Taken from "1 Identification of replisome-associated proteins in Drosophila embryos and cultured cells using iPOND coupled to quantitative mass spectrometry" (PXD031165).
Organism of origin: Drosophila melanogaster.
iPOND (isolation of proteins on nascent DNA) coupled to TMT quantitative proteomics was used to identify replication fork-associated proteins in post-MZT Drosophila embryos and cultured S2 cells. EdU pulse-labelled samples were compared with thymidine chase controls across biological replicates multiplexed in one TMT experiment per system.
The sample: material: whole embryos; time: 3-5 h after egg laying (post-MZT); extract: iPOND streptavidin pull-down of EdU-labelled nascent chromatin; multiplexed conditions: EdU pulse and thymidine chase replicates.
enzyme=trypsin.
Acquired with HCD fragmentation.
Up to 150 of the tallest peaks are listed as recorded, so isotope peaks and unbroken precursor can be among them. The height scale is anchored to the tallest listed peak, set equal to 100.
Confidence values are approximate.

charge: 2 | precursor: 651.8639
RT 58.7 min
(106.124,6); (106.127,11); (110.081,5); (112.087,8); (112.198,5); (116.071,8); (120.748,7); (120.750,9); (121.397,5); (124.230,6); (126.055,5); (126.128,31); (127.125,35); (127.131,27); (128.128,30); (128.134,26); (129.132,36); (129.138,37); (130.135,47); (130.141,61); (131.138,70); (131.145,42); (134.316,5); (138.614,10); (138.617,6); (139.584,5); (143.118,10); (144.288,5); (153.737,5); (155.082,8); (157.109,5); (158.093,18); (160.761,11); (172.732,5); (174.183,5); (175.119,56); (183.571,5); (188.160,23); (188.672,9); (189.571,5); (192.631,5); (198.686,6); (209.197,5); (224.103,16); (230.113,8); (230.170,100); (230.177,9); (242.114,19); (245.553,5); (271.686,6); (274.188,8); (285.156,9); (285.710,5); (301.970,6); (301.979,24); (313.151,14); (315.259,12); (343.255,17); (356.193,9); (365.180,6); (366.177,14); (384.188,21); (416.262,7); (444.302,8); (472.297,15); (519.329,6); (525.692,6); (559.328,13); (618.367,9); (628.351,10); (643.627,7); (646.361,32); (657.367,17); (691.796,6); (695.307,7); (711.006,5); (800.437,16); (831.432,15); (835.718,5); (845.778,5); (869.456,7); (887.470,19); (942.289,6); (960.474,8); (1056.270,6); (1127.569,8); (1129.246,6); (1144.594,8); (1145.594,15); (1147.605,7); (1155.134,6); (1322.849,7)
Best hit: [TMT6plex]-LESSPGSAAVR (confidence 99%)
Mods: a TMT 6/10/11-plex tag on the N-terminus
Mass error: -0.7 ppm
Intensity explained: 69%
Bond coverage: 8 of 10
Protein: BCL7-like (BCL7-like, O76857)
Position in protein: 60-70
Annotation:
immonium R-NH3: 112.087
reporter ion: 126.128
reporter ion: 127.125
reporter ion: 127.131
reporter ion: 128.128
reporter ion: 128.134
reporter ion: 129.132
reporter ion: 129.138
reporter ion: 130.135
reporter ion: 130.141
reporter ion: 131.138
reporter ion: 131.145
y1-H2O: 157.109
y1-NH3: 158.093
y1: 175.119
internal-SPG-H2O: 224.103
internal-SAA: 230.113
whole tag: 230.170
internal-SPG: 242.114
y2: 274.188
internal-PGSA: 313.151
a1: 315.259
b1: 343.255
internal-PGSAA: 384.188
y4: 416.262
a2: 444.302
b2: 472.297
b3: 559.328
a4: 618.367
b4-H2O: 628.351
b4: 646.361
y7: 657.367
b6: 800.437
y9: 831.432
b7-H2O: 869.456
b7: 887.470
y10: 960.474